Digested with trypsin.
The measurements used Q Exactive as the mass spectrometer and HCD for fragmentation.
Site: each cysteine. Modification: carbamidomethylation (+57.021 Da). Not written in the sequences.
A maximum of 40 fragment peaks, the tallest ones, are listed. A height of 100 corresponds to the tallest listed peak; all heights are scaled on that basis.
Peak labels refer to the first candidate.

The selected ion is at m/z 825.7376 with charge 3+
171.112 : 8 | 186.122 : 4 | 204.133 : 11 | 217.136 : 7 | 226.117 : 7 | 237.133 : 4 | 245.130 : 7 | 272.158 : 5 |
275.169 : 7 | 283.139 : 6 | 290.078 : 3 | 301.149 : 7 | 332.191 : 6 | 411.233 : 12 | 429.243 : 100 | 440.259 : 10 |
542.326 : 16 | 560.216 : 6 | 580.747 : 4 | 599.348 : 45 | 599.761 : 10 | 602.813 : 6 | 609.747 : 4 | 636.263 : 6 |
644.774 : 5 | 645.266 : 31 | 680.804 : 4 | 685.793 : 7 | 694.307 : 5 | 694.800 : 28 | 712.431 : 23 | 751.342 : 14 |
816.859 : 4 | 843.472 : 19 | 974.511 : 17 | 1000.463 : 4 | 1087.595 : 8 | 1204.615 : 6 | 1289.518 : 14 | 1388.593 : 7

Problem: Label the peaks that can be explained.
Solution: 204.13: y2, 275.17: y3, 332.19: y4, 429.24: y5, 542.33: y6, 599.35: y7, 712.43: y8, 843.47: y9, 974.51: y10, 1087.60: y11, 171.11: b2, 272.16: b3, 580.75: b11²⁺, 1289.52: b12, 645.27: b12²⁺, 1388.59: b13, 694.80: b13²⁺, 751.34: b14²⁺, 816.86: b15²⁺, 186.12: y2-H2O, 636.26: b12-H2O²⁺, 685.79: b13-H2O²⁺, 217.14: internal LM-CO, 226.12: internal PGA, 245.13: internal LM, 283.14: internal PGAG, 290.08: internal CE

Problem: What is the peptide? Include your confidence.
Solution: AVTGPTKDDDCEVLMMIGLPGAGK
Match probability: 99%
Next best: -

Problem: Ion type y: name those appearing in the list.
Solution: y2, y3, y4, y5, y6, y7, y8, y9, y10 and y11.

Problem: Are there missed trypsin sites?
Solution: 1, namely after K7.

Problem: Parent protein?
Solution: B30.2/SPRY domain-containing protein (TRIADDRAFT_61890, B3SC93, Trichoplax adhaerens), residues 485 to 508.